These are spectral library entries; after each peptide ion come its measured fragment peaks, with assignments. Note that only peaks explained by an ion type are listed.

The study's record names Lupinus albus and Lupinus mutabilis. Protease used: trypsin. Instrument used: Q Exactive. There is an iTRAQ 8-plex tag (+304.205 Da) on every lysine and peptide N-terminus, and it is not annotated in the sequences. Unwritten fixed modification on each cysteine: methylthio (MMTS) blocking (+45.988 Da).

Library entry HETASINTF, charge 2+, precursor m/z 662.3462
> 166.089 | 21 = y1+
> 188.105 | 16 = int(NT-CO)
> 216.100 | 24 = int(NT)
> 267.134 | 34 = y2+
> 305.212 | 14 = intact tag
> 372.201 | 36 = b4++
> 406.715 | 100 = b5-H2O++
> 415.720 | 56 = b5++
> 442.272 | 36 = b1+
> 463.255 | 16 = b6-H2O++
> 529.283 | 30 = b7++
> 571.313 | 29 = b2+
> 672.364 | 13 = b3+
> 743.397 | 25 = b4+
> 812.427 | 57 = b5-H2O+
> 830.430 | 37 = b5+
> 915.524 | 10 = a6+
> 925.502 | 20 = b6-H2O+
> 943.517 | 13 = b6+
> 1057.556 | 26 = b7+
Probability: 99%

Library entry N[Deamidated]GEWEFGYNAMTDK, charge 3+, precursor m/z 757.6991
> 278.115 | 14 = int(YN)
> 305.211 | 18 = intact tag
> 335.137 | 9 = int(GYN)
> 406.174 | 9 = int(GYNA)
> 420.239 | 52 = b1+
> 451.317 | 59 = y1+
> 566.345 | 44 = y2+
> 606.303 | 41 = b3+
> 667.392 | 90 = y3+
> 792.379 | 40 = b4+
> 798.432 | 54 = y4+
> 869.468 | 29 = y5+
> 893.427 | 10 = a5+
> 903.413 | 8 = b5-H2O+
> 921.424 | 100 = b5+
> 983.513 | 20 = y6+
> 1068.492 | 34 = b6+
> 1107.497 | 11 = b7-H2O+
> 1125.514 | 80 = b7+
> 1288.575 | 17 = b8+
Probability: 99%

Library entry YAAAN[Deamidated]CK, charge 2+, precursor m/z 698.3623
> 305.211 | 63 = intact tag
> 440.281 | 31 = a1+
> 451.318 | 78 = y1+
> 468.275 | 100 = b1+
> 539.312 | 56 = b2+
> 600.314 | 99 = y2+
> 610.349 | 51 = b3+
> 681.388 | 40 = b4+
> 715.339 | 40 = y3+
> 786.373 | 20 = y4+
> 796.413 | 58 = b5+
> 857.416 | 22 = y5+
> 928.449 | 33 = y6+
Probability: 99%

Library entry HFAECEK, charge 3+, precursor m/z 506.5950
> 221.640 | 85 = b1++
> 295.175 | 49 = b2++
> 305.213 | 21 = intact tag
> 330.693 | 40 = b3++
> 348.157 | 5 = int(FAE)
> 395.214 | 26 = b4++
> 414.276 | 24 = a1+
> 442.271 | 100 = b1+
> 451.318 | 40 = y1+
> 562.349 | 8 = y2-H2O+
> 580.361 | 17 = y2+
> 589.341 | 8 = b2+
> 729.358 | 23 = y3+
> 789.418 | 6 = b4+
> 840.387 | 6 = y4-H2O+
> 858.401 | 16 = y4+
> 929.438 | 11 = y5+
Probability: 99%

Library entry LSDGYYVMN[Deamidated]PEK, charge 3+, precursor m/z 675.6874
> 104.055 | 12 = immonium M
> 136.078 | 100 = immonium Y
> 305.213 | 17 = intact tag
> 339.212 | 42 = y3++
> 418.296 | 26 = b1+
> 451.318 | 56 = y1+
> 580.362 | 19 = y2+
> 620.356 | 16 = b3+
> 677.410 | 95 = y3+
> 792.434 | 16 = y4+
> 812.446 | 17 = a5+
> 840.441 | 76 = b5+
> 923.478 | 13 = y5+
> 975.508 | 12 = a6+
> 1003.503 | 64 = b6+
> 1102.572 | 24 = b7+
> 1348.643 | 8 = b9+
Probability: 99%

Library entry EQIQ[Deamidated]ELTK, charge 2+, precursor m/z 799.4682
> 305.212 | 56 = intact tag
> 434.255 | 100 = b1+
> 451.319 | 93 = y1+
> 552.366 | 34 = y2+
> 562.309 | 62 = b2+
> 665.447 | 26 = y3+
> 675.395 | 46 = b3+
> 790.459 | 48 = p-H2O++
> 804.440 | 52 = b4+
> 933.482 | 69 = b5+
> 1046.565 | 49 = b6+
> 1129.601 | 21 = b7-H2O+
> 1164.667 | 35 = y7+
Probability: 99%